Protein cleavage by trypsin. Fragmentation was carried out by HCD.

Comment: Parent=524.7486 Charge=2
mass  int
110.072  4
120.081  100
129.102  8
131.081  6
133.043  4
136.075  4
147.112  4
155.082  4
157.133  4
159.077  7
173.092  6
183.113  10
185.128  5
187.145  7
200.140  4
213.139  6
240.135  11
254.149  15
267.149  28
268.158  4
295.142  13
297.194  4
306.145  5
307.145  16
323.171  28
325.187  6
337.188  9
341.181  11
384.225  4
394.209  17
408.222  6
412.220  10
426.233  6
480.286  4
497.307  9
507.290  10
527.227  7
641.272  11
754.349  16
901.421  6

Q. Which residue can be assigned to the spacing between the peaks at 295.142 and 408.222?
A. The gap equals 113.080 and corresponds to leucine or isoleucine (L/I), which has a residue mass of 113.084.

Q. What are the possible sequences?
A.
- FFLNGYC(cam)K (very strong, 99%)

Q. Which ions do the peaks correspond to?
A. F immonium 120.081 | a2 267.149 | y2 307.145 | y6 754.349 | b2 295.142 | y5 641.272 | y1-H2O 129.102 | y4 527.227 | b3 408.222 | y7 901.421 | y1 147.112 | Y immonium 136.075 | C(cam) immonium 133.043

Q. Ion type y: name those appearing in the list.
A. y1, y2, y4, y5, y6 and y7.

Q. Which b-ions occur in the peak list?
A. b2 and b3.

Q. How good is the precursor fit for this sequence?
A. Since the calculated m/z is 524.7497, the error works out to -2.0 ppm.

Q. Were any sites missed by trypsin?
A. The peptide contains none.